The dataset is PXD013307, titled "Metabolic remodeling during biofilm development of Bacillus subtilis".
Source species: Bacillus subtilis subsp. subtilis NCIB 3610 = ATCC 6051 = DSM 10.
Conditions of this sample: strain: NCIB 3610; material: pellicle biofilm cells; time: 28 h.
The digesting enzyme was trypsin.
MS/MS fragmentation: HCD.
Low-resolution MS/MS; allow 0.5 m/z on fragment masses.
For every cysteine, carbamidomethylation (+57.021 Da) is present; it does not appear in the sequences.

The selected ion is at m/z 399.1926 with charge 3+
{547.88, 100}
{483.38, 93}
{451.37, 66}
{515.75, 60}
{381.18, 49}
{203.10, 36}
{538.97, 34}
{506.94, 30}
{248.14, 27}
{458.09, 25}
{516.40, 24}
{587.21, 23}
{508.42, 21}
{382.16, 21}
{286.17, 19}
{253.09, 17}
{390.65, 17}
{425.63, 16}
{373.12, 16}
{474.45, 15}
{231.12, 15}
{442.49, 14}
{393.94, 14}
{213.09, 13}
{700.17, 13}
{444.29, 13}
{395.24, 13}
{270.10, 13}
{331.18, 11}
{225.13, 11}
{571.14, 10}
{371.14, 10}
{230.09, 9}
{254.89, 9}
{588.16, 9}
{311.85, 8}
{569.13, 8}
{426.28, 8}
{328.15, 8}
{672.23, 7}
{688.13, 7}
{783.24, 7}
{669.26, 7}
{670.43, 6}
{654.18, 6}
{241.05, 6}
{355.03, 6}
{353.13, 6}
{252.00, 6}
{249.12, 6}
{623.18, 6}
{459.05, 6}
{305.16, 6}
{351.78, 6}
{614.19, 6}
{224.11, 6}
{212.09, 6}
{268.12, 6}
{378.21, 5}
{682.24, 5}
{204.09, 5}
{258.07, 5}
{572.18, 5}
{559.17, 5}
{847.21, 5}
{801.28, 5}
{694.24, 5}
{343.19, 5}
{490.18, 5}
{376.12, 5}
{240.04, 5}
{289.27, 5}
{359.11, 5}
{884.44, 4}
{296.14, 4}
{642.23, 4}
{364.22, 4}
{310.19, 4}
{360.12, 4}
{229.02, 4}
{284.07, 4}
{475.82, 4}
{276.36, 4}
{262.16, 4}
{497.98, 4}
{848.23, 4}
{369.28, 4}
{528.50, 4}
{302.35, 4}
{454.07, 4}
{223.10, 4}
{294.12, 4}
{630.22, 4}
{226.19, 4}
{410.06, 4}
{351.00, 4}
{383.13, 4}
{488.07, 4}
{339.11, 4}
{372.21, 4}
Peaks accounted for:
y9++: 547.88
y8++: 483.38
a2: 203.10
y9-H2O++: 538.97
y2: 248.14
b9-H2O++: 516.40
y4: 508.42
y7++: 425.63
b2: 231.12
b2-H2O: 213.09
y3: 395.24
y2-H2O: 230.09
y4++: 254.89
Candidates, best first: {"TEDRADIM(+15.99)TK": "very strong, 99%"}
Chemical formula: C47H82N14O20S | Precursor error: +0.8 ppm | Intensity explained: 34% | Organism: Bacillus subtilis | Observed mass: 1194.556 Da | Residues the ladder does not order: R4-D6, T9-K10